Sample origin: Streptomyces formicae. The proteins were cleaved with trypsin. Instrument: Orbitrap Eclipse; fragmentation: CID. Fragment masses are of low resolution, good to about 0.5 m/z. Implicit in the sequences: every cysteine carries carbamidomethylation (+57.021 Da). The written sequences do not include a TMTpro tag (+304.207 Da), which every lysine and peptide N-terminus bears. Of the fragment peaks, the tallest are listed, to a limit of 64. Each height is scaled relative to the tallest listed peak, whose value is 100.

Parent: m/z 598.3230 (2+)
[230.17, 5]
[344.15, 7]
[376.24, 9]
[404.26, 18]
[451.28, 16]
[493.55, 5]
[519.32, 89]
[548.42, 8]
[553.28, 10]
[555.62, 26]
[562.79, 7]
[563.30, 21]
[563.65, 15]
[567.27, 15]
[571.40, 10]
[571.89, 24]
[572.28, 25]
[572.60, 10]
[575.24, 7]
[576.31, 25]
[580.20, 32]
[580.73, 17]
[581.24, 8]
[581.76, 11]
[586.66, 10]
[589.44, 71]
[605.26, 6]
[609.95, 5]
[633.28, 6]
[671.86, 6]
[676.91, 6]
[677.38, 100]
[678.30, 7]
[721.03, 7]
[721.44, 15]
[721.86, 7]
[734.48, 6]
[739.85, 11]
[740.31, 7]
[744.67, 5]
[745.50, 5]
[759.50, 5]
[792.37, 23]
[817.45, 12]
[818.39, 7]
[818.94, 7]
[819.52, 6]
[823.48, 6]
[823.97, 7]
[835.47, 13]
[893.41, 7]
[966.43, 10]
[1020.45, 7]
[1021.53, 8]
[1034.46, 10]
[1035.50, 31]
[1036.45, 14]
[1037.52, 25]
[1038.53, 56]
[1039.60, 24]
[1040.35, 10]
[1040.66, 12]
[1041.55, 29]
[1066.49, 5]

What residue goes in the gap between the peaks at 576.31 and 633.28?
The distance between the peaks is 56.97, which fits the residue mass of glycine (G), 57.02.

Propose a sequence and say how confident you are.
1) VDGGTTWR: firm

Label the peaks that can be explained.
y4: 563.30
y6: 677.38
y7: 792.37
b1: 404.26
b2: 519.32
b3: 576.31
b4: 633.28
b5: 734.48
b6: 835.47
b7: 1021.53
y2-NH3: 344.15
b6-H2O: 817.45
a1: 376.24
a3: 548.42
p-H2O 2+: 589.44
y6 iso1: 678.30
b6-H2O iso1: 818.39

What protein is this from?
Amine oxidase (KY5_6313, A0A291QHY4), residues 60 to 67.